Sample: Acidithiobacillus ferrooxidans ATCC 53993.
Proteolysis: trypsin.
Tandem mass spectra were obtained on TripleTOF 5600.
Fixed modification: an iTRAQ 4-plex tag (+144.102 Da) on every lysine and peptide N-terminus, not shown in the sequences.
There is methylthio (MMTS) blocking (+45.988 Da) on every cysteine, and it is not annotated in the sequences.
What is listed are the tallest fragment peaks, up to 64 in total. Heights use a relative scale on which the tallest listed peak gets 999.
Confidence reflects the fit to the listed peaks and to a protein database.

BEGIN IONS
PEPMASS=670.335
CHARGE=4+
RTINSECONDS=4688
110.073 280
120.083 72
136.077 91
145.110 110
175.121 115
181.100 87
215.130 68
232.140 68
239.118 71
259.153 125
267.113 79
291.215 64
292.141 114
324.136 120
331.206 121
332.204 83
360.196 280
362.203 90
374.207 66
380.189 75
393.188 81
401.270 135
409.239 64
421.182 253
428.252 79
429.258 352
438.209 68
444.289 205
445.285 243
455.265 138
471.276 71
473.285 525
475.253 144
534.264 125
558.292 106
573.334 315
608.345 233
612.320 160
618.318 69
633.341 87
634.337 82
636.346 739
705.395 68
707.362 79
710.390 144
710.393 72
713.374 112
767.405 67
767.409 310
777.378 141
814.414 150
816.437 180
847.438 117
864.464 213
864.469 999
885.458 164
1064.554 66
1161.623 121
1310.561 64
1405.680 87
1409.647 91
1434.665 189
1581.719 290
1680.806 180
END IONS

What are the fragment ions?
110.07 is immonium H, 120.08 is immonium F, 145.11 is tag ion, 175.12 is y1+, 401.27 is a3+, 429.26 is b3+, 438.21 is int. HTQA, 475.25 is y4+, 558.29 is b4+, 612.32 is y5+, 707.36 is y13-NH3++, 713.37 is y6+, 814.41 is y7+, 885.46 is y8+, 1434.67 is b12+, 1581.72 is b13+, 1680.81 is b14+

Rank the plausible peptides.
VGQEFSQGDRGEFVIATTHTQAR (0.99)

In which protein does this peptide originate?
CysB family HTH-type transcriptional regulator (cysB, A0A2W1KSE2), residues 83 to 105.

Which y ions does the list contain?
y1, y4, y5, y6, y7 and y8.

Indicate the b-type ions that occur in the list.
b3, b4, b12, b13 and b14.